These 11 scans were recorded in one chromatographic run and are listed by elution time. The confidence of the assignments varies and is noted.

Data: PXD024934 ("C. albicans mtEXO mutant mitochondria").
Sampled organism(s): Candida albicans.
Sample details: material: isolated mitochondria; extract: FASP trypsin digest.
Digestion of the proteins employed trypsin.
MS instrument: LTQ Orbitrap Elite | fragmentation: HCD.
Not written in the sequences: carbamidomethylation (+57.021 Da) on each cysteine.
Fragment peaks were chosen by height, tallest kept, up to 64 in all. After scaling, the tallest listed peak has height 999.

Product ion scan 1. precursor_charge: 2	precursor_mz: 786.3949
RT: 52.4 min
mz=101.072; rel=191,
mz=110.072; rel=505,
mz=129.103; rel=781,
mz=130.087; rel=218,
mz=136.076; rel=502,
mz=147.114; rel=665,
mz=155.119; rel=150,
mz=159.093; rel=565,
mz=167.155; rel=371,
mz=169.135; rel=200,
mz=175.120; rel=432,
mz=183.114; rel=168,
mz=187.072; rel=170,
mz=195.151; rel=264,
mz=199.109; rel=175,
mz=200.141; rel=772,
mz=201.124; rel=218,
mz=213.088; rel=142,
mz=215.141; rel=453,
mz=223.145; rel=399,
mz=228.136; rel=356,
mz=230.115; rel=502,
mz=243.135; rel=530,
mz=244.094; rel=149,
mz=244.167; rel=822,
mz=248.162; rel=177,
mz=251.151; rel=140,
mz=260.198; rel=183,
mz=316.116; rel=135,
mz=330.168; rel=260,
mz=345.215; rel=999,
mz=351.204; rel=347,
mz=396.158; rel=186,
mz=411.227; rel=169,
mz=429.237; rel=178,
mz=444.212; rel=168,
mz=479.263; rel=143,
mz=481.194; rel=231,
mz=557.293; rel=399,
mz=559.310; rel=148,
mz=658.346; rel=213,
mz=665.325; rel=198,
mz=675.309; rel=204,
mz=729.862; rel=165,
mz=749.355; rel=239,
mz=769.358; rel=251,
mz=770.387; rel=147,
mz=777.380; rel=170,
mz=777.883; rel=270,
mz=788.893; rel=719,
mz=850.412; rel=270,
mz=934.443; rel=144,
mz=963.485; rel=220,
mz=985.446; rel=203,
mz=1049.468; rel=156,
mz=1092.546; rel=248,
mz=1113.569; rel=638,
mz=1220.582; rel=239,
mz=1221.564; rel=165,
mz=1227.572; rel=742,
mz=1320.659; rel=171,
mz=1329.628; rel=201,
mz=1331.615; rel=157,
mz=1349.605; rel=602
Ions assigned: 147.114 [y1+]; 248.162 [y2+]; 345.215 [y3+]; 665.325 [y12++]; 243.135 [b2+]; 330.168 [b3+]; 481.194 [b4+]; 1227.572 [b11+]; 129.103 [y1-H2O+]; 130.087 [y1-NH3+]; 215.141 [a2+]; 777.380 [parent-H2O++]; 777.883 [parent-NH3++]; 110.072 [immonium H]
Sequence: LESEPGILNHDPTK and a sodium ion in place of a proton (+21.982 Da), position not fixed by the fragments
Certainty: 40%

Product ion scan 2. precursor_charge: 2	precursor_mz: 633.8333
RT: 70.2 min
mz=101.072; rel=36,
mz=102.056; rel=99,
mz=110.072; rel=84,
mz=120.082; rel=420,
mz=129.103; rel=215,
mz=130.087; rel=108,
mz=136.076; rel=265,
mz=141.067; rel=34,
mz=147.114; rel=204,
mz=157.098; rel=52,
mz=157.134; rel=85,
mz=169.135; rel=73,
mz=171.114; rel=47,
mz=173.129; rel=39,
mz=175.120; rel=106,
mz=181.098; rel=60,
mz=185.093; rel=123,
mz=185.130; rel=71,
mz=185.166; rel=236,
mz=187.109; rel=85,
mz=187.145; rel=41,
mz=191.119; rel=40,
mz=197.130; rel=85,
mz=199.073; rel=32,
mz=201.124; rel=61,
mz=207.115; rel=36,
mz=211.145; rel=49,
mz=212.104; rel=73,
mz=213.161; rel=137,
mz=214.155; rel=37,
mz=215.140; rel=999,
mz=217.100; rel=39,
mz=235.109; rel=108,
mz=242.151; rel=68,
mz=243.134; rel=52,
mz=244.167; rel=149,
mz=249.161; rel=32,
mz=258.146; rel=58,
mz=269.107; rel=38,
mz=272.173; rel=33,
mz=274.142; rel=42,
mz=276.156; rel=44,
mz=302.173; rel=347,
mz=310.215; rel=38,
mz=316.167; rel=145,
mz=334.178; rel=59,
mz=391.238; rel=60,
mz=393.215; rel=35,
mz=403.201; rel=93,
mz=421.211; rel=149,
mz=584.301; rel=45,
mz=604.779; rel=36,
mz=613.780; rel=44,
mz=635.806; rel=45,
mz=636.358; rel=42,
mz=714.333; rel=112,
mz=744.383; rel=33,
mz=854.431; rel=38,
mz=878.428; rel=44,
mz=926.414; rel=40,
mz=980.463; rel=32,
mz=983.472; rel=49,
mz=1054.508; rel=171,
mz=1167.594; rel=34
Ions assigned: 147.114 [y1+]; 276.156 [y2+]; 854.431 [y7+]; 983.472 [y8+]; 1054.508 [y9+]; 1167.594 [y10+]; 584.301 [y10++]; 213.161 [b2+]; 878.428 [b8+]; 129.103 [y1-H2O+]; 130.087 [y1-NH3+]; 258.146 [y2-H2O+]; 185.166 [a2+]; 102.056 [immonium E]
Sequence: VLAESLNEIEK and a sodium ion in place of a proton (+21.982 Da), position not fixed by the fragments
Certainty: 90%
From protein: ATP synthase subunit 4 (ATP4, Q59ZE0)

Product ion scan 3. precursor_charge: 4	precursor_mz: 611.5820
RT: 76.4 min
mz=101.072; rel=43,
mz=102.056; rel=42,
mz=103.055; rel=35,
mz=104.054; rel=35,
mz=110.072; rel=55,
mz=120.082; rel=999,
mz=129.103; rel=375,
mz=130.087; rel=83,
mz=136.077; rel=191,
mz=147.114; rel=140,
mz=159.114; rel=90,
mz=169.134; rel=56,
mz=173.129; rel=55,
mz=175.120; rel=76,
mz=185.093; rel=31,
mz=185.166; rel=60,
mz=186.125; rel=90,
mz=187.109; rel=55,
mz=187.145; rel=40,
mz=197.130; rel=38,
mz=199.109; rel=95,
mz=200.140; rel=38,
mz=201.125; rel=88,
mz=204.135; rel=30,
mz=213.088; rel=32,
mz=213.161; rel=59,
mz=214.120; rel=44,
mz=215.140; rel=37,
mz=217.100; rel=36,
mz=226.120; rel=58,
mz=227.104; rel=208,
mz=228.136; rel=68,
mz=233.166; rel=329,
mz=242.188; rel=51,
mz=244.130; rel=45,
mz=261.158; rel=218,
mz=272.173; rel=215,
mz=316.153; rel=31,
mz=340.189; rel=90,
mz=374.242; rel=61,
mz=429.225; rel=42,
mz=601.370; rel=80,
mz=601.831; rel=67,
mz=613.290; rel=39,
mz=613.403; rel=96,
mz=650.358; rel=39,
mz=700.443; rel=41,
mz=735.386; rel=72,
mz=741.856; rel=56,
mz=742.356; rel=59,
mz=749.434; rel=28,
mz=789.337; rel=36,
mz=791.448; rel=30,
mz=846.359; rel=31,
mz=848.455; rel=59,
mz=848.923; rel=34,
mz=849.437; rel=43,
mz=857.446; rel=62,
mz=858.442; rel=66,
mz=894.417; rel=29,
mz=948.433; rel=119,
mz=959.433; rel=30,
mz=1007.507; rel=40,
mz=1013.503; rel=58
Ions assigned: 147.114 [y1+]; 374.242 [y3+]; 601.370 [y5+]; 700.443 [y6+]; 261.158 [b2+]; 129.103 [y1-H2O+]; 130.087 [y1-NH3+]; 244.130 [y2-NH3+]; 233.166 [a2+]; 340.189 [internal LPE]; 102.056 [immonium E]; 120.082 [immonium F]
Sequence: FLPELKPSKEETNNDVNLINK as its M+1 isotope
Certainty: 85%
Modifications: none
Formula: C108H176N28O36
Matched intensity: 44%
From protein: UBX domain-containing protein (CAALFM_C406740CA, Q5A0W1)

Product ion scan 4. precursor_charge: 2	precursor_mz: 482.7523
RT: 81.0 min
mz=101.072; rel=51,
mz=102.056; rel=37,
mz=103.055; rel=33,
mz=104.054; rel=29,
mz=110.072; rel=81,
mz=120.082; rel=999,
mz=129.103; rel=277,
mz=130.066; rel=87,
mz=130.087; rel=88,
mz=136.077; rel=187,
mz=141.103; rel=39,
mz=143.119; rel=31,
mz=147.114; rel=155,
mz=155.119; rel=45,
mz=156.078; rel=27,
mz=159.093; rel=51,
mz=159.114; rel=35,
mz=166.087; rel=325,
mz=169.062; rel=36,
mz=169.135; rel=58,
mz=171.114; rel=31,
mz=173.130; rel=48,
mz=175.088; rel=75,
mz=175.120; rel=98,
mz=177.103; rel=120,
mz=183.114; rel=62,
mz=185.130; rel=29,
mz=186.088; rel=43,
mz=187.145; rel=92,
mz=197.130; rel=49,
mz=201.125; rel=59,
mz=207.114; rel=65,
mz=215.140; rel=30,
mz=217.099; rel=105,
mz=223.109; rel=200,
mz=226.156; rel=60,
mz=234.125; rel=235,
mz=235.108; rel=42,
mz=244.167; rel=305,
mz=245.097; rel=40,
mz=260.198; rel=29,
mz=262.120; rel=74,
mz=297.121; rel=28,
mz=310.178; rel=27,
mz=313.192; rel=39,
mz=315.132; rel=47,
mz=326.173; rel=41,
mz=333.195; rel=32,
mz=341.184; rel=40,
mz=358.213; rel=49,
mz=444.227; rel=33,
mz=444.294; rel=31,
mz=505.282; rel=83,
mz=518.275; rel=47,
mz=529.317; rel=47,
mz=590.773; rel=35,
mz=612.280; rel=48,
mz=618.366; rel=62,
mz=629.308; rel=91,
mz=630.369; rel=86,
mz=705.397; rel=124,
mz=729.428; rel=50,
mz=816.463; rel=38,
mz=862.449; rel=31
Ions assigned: 166.087 [y1+]; 223.109 [y2+]; 444.227 [b3+]; 629.308 [b5+]; 612.280 [b5-NH3+]; 297.121 [internal EGQ-H2O]; 315.132 [internal EGQ]; 101.072 [immonium Q]; 102.056 [immonium E]; 120.082 [immonium F]; 159.093 [immonium W]
Sequence: KWEGQIGF
Certainty: 95%
Modifications: none
Formula: C46H65N11O12
Error: +8.9 ppm
Matched intensity: 34%
From protein: NADH-cytochrome b5 reductase 2 (MCR1, Q59M70)

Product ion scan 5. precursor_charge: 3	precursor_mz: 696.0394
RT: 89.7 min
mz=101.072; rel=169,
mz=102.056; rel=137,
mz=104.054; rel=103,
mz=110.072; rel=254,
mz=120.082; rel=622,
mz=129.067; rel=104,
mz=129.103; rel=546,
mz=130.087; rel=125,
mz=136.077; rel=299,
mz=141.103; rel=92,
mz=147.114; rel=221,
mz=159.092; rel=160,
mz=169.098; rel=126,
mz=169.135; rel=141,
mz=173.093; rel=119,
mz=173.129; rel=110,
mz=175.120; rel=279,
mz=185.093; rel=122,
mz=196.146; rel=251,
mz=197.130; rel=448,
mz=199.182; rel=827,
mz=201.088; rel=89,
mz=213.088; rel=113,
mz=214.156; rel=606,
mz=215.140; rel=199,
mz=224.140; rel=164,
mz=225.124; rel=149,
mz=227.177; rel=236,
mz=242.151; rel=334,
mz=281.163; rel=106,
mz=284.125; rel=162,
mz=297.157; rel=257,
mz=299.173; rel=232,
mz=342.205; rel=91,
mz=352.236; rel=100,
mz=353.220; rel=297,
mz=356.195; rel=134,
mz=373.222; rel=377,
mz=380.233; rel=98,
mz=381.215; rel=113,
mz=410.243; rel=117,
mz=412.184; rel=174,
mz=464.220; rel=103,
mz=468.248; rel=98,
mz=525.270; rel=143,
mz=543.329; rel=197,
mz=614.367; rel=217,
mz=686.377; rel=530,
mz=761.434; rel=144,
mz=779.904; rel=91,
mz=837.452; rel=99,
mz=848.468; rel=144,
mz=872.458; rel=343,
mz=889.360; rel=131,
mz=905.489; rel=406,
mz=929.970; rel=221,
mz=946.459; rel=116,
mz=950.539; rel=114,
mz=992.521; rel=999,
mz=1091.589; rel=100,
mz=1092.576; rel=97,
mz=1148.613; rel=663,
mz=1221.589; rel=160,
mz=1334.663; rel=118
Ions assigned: 147.114 [y1+]; 464.220 [y4+]; 1221.589 [y10+]; 1334.663 [y11+]; 872.458 [y15++]; 929.970 [y16++]; 227.177 [b2+]; 342.205 [b3+]; 129.103 [y1-H2O+]; 130.087 [y1-NH3+]; 779.904 [y13-NH3++]; 199.182 [a2+]; 101.072 [immonium Q]; 102.056 [immonium E]; 104.054 [immonium M]
Sequence: IIDPAQLIEEQKKDEGMK as its M+1 isotope
Certainty: 90%
Modifications: none
Formula: C90H153N23O31S
Matched intensity: 24%
From protein: Altered inheritance of mitochondria protein 36, mitochondrial (AIM36, Q5ALN1)

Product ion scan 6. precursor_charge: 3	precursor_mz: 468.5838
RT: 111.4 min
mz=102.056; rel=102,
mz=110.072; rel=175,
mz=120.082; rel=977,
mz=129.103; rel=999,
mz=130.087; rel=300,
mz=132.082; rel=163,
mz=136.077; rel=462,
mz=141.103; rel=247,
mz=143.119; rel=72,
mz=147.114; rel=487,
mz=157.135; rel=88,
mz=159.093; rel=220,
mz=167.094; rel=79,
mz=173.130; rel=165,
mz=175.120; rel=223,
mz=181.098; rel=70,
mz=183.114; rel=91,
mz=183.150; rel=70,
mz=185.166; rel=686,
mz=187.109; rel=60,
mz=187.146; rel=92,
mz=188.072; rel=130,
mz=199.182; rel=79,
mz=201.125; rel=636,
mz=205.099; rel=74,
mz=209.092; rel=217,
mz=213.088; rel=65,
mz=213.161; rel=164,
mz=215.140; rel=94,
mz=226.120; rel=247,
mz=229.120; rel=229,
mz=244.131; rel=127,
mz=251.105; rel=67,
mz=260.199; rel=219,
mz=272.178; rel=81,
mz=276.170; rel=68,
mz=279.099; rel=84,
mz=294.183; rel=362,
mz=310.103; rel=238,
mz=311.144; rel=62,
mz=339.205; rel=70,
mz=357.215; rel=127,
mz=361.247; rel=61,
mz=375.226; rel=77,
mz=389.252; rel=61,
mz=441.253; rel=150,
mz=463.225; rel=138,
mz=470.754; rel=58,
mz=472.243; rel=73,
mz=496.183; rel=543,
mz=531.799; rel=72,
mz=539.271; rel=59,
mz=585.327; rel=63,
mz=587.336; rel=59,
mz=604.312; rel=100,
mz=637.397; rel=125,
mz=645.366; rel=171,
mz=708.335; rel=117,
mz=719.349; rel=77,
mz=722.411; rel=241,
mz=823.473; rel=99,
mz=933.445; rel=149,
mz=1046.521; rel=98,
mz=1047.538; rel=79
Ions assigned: 147.114 [y1+]; 294.183 [y2+]; 441.253 [y3+]; 604.312 [y4+]; 719.349 [y5+]; 933.445 [y7+]; 1046.521 [y8+]; 229.120 [b2+]; 357.215 [b3+]; 585.327 [b5+]; 129.103 [y1-H2O+]; 130.087 [y1-NH3+]; 276.170 [y2-H2O+]; 339.205 [b3-H2O+]; 201.125 [a2+]; 472.243 [internal DKID]; 120.082 [immonium F]; 136.077 [immonium Y]
Sequence: IDKIDVDYFFK as its M+1 isotope
Certainty: 99%
Modifications: none
Formula: C68H99N13O19
Matched intensity: 45%
From protein: RING-type E3 ubiquitin transferase (CAALFM_C304970CA, Q5AND8)

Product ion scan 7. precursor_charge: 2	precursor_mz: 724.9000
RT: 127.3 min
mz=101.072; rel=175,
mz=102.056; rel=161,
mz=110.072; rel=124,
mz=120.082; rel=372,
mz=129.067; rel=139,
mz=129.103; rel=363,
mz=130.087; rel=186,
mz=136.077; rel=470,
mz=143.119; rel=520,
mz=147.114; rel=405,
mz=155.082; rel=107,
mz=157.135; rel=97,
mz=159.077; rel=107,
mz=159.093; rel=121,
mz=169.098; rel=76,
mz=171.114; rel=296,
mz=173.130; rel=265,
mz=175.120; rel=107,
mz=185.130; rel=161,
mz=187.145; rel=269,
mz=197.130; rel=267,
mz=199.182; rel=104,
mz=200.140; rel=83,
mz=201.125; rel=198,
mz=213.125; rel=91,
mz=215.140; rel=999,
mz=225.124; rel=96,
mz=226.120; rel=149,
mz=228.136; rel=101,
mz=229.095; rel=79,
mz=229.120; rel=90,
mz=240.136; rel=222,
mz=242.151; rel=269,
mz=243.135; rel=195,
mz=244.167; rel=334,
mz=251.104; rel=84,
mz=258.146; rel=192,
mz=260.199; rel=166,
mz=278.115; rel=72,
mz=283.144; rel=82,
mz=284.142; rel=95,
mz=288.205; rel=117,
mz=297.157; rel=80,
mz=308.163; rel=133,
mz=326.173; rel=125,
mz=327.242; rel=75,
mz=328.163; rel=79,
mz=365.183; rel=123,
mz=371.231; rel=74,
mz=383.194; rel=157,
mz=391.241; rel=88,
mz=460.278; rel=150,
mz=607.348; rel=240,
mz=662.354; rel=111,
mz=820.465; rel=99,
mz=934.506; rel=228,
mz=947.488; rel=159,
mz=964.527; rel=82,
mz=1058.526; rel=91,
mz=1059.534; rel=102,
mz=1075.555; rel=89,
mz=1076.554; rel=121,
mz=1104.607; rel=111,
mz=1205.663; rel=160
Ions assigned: 147.114 [y1+]; 260.199 [y2+]; 460.278 [y4+]; 607.348 [y5+]; 820.465 [y7+]; 934.506 [y8+]; 1104.607 [y10+]; 1205.663 [y11+]; 243.135 [b2+]; 129.103 [y1-H2O+]; 130.087 [y1-NH3+]; 371.231 [y3-H2O+]; 225.124 [b2-H2O+]; 326.173 [b3-H2O+]; 383.194 [b4-H2O+]; 102.056 [a1+]; 215.140 [a2+]; 328.163 [internal NNV]; 120.082 [immonium F]
Sequence: EITGLNNVFAELK as its M+1 isotope
Certainty: 99%
Modifications: none
Formula: C65H106N16O21
Matched intensity: 39%
From protein: Emp46p (EMP46, A0A1D8PTF1)

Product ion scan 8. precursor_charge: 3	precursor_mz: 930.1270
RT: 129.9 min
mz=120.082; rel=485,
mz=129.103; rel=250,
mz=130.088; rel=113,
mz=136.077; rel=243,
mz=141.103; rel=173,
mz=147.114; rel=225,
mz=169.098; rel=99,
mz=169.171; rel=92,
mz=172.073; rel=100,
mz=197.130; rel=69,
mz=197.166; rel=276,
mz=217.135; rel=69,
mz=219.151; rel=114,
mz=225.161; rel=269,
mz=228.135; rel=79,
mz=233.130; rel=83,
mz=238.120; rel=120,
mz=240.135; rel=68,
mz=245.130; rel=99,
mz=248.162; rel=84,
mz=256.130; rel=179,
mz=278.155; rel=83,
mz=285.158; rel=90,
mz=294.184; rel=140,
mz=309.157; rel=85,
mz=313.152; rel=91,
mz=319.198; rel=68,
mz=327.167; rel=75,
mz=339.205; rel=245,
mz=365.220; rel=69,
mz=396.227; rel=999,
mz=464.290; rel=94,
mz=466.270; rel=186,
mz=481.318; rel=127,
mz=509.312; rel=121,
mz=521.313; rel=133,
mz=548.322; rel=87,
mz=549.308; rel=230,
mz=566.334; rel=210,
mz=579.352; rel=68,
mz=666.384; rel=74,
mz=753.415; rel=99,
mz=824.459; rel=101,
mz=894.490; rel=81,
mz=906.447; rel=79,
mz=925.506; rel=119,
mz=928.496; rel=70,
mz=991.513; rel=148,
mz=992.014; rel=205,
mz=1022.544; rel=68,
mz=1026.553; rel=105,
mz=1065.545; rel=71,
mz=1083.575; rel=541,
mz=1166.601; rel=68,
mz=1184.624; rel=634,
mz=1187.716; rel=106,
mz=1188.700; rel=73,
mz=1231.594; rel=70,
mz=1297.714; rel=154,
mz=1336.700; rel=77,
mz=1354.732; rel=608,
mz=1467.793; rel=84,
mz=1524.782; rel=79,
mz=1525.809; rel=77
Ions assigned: 147.114 [y1+]; 248.162 [y2+]; 319.198 [y3+]; 894.490 [y8+]; 1022.544 [y9+]; 991.513 [y17++]; 169.098 [b2+]; 256.130 [b3+]; 327.167 [b4+]; 129.103 [y1-H2O+]; 130.088 [y1-NH3+]; 238.120 [b3-H2O+]; 309.157 [b4-H2O+]; 141.103 [a2+]; 228.135 [a3+]; 120.082 [immonium F]; 136.077 [immonium Y]; 992.014 [y17++ isotope]
Sequence: APSAFNSMPFLTDEEKQGLYLEATK as its M+1 isotope
Certainty: 50%
Not ruled out: APSAFN[+0.9840]SMPFLTDEEKQGLYLEATK - 35%
The extra dalton could be deamidation or an isotope peak.
From protein: Hgt19p (HGT19, Q5A7L9)

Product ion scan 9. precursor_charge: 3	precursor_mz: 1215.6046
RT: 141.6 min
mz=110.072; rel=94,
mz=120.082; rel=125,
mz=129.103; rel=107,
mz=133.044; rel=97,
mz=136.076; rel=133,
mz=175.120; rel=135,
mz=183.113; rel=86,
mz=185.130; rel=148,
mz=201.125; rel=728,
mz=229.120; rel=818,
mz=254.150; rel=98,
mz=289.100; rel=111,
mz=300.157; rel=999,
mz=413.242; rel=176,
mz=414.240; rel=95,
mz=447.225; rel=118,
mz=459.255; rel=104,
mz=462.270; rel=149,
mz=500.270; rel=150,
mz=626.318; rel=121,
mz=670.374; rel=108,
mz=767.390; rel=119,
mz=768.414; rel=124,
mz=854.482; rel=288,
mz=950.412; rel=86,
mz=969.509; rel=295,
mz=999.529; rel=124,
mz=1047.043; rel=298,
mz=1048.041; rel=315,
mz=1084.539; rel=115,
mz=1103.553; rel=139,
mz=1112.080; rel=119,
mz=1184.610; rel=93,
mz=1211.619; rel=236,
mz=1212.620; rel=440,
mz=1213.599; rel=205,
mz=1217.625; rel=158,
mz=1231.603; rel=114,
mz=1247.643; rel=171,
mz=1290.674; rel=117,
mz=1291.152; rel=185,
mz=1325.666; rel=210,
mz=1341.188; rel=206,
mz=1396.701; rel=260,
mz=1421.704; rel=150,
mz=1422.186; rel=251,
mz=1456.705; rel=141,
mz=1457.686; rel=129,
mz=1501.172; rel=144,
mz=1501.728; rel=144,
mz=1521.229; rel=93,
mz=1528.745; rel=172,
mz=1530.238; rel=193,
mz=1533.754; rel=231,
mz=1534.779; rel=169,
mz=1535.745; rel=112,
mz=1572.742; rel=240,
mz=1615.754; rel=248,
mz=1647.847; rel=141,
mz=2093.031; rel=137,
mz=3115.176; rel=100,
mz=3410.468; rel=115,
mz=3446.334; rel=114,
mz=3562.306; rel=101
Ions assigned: 175.120 [y1+]; 462.270 [y4+]; 670.374 [y6+]; 854.482 [y8+]; 969.509 [y9+]; 1084.539 [y10+]; 1212.620 [y12+]; 1325.666 [y13+]; 1396.701 [y14+]; 1533.754 [y15+]; 767.390 [y15++]; 1047.043 [y20++]; 1211.619 [y23++]; 1290.674 [y25++]; 1341.188 [y26++]; 1456.705 [y28++]; 1528.745 [y30++]; 1615.754 [y32++]; 229.120 [b2+]; 300.157 [b3+]; 413.242 [b4+]; 500.270 [b5+]; 626.318 [b7-H2O+]; 201.125 [a2+]; 185.130 [internal IA]; 447.225 [internal PSYV]; 110.072 [immonium H]; 133.044 [immonium C(cam)]; 136.076 [immonium Y]
Sequence: DIALSSGSACTSASLEPSYVLHALGADDALAHSSIR as its M+2 isotope
Certainty: 99%
Modifications: only the fixed ones
Formula: C154H248N44O56S
Matched intensity: 60%
From protein: Cysteine desulfurase, mitochondrial (NFS1, P87185)

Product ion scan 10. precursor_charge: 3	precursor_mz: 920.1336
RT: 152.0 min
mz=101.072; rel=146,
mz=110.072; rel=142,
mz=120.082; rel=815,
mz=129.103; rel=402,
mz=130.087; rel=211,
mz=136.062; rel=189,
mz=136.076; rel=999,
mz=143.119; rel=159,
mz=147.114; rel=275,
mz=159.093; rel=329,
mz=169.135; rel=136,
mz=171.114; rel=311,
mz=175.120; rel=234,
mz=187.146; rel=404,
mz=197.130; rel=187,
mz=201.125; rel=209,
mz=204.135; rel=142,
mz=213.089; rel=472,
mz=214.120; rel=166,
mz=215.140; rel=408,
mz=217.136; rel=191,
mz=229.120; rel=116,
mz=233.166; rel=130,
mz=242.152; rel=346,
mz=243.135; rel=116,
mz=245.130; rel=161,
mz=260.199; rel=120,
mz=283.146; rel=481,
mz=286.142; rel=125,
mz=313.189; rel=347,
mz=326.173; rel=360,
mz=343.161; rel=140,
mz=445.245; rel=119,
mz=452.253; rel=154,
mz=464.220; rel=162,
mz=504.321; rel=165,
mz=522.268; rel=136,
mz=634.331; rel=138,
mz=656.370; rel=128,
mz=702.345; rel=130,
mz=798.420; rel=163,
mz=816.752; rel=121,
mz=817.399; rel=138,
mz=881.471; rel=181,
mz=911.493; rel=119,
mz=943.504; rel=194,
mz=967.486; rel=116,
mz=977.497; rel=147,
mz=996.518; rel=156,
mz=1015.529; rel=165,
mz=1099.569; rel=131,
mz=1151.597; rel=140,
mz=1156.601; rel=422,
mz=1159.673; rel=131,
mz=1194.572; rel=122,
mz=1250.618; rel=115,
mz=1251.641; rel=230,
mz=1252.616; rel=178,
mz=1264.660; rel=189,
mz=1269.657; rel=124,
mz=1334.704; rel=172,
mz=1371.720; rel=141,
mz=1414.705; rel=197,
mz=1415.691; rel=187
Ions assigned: 175.120 [y1+]; 1334.704 [y11+]; 881.471 [y15++]; 452.253 [y7-H2O++]; 283.146 [a2+]; 313.189 [internal VNV]; 326.173 [internal PDL]; 343.161 [internal QDV]; 101.072 [immonium Q]; 120.082 [immonium F]; 136.076 [immonium Y]
Sequence: YFPDLMTQDVNVNNGKPFFEILR as its M+1 isotope
Certainty: 35%

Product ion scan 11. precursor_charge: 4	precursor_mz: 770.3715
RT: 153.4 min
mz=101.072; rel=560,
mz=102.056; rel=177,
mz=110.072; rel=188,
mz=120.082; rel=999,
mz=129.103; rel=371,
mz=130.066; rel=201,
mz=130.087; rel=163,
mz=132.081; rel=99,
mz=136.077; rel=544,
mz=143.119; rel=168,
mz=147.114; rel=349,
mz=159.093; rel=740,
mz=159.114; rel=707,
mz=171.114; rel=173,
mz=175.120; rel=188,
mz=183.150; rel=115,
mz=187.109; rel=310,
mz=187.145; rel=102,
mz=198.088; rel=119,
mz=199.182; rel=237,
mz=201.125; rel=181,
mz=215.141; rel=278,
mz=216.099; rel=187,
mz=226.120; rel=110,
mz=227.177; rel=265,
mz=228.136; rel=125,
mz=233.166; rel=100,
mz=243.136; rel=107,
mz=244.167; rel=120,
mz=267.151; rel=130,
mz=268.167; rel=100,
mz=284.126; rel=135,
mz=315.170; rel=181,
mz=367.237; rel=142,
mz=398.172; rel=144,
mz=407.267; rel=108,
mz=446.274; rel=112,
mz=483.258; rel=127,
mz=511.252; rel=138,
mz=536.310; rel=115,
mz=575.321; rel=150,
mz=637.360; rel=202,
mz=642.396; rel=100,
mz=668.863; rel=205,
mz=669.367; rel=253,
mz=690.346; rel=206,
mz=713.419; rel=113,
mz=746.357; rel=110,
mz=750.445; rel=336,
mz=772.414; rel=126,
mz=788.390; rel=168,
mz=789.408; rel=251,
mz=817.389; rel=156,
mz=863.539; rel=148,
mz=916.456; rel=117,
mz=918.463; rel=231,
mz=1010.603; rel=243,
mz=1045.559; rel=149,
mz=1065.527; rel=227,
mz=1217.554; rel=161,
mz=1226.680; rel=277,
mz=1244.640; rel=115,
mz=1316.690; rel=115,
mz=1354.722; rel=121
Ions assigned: 175.120 [y1+]; 446.274 [y4+]; 575.321 [y5+]; 690.346 [y6+]; 789.408 [y7+]; 918.463 [y8+]; 1065.527 [y9+]; 788.390 [y14++]; 746.357 [b7+]; 817.389 [b8+]; 916.456 [b9+]; 1217.554 [b12+]; 284.126 [internal PGE]; 398.172 [internal PGEN]; 511.252 [internal PGENL]; 102.056 [immonium E]; 120.082 [immonium F]; 159.093 [immonium W]
Sequence: KGSSWEAAVEDGWVPGENLFEVDEAISR as its M+1 isotope
Certainty: 90%
Modifications: none
Formula: C136H201N35O47
Matched intensity: 32%
From protein: Ketol-acid reductoisomerase, mitochondrial (ILV5, A0A1D8PPG7)